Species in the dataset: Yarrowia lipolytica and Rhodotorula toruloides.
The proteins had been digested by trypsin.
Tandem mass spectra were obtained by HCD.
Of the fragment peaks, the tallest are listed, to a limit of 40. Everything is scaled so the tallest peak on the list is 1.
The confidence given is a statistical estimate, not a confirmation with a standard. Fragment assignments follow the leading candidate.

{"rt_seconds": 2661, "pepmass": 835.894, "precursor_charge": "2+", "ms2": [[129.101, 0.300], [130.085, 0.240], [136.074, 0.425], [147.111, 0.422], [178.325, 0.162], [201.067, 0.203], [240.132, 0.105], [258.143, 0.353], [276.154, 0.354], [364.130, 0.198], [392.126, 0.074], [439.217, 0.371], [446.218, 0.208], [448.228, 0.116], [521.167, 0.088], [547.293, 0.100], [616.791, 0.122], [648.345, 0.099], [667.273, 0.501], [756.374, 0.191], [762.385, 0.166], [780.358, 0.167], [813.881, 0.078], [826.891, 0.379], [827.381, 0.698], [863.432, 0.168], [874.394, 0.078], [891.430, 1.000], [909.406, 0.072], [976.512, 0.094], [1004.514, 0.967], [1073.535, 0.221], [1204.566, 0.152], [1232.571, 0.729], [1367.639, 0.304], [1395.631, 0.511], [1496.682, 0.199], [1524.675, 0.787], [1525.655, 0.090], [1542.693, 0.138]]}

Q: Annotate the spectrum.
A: 129.101 is y1-H2O | 130.085 is y1-NH3 | 136.074 is Imm-Y | 147.111 is y1 | 258.143 is y2-H2O | 276.154 is y2 | 364.130 is internal C[Nethylmaleimide]Y-CO | 392.126 is internal C[Nethylmaleimide]Y | 439.217 is y3 | 446.218 is b7 2+ | 448.228 is b3 | 521.167 is internal C[Nethylmaleimide]YE | 547.293 is b4 | 616.791 is b9 2+ | 648.345 is b5 | 667.273 is y4 | 762.385 is b6 | 780.358 is y5 | 826.891 is prec-H2O 2+ | 827.381 is prec-NH3 2+ | 863.432 is a7 | 874.394 is b7-NH3 | 891.430 is b7 | 909.406 is y6 | 976.512 is a8 | 1004.514 is b8 | 1204.566 is a9 | 1232.571 is b9 | 1367.639 is a10 | 1395.631 is b10 | 1496.682 is a11 | 1524.675 is b11

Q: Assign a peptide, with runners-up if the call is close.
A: RYQVTNEIC[Nethylmaleimide]YEK
Confidence in the match: 99%
Other possibilities: n/a

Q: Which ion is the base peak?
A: m/z 891.430 corresponds to b7, i.e. the first 7 residues (RYQVTNE), charge 1+.

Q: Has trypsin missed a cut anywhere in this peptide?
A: 1, located after R1.

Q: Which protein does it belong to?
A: RNA helicase (AAT19DRAFT_11595, A0A2S9ZW09, Rhodotorula toruloides), residues 743 to 754; number of other genes with the same peptide: 3.